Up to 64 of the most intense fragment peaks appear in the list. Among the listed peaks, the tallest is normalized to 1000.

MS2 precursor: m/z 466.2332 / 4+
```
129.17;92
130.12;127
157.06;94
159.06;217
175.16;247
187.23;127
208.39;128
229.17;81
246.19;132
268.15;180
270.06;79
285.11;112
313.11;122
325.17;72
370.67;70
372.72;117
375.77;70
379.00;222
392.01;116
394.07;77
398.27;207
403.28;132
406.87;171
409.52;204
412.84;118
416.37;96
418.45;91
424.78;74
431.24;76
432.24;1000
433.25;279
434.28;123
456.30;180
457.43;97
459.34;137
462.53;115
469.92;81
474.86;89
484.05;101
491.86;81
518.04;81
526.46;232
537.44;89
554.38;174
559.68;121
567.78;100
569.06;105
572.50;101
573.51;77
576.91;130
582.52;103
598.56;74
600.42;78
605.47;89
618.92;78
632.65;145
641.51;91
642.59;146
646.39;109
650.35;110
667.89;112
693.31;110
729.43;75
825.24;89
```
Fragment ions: 175.16 y1 +R, 246.19 y2 +A, 432.24 y3 +W, 646.39 y5 +TI, 285.11 b2 +QR, 554.38 b5 +PGD, 491.86 b8++ +NKW, 229.17 y2-NH3, 268.15 b2-NH3, 650.35 b6-H2O or b11-H2O++, 159.06 imm. W, 433.25 y3 iso1
Peptide: QRPGDNKWSM[+15.9949]TIWAR 0.99
Precursor mass error: -0.9 ppm
Bonds covered: 7 of 14

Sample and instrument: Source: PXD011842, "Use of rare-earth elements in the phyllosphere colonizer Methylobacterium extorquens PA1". Sample from Methylorubrum extorquens PA1. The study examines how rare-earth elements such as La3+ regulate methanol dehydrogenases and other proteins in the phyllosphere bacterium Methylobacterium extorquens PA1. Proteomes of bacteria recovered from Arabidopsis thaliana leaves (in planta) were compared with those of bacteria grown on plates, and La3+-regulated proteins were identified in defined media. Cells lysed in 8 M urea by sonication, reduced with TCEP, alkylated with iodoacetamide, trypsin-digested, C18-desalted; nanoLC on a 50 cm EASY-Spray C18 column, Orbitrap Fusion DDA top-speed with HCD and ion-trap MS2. Recorded for this sample: strain: PA1; material: bacterial cells; setting: in planta (Arabidopsis thaliana phyllosphere). Digested with trypsin. For these measurements the instrument was Orbitrap Fusion and fragmentation was done by HCD. Fragment m/z values are accurate only to about 0.5.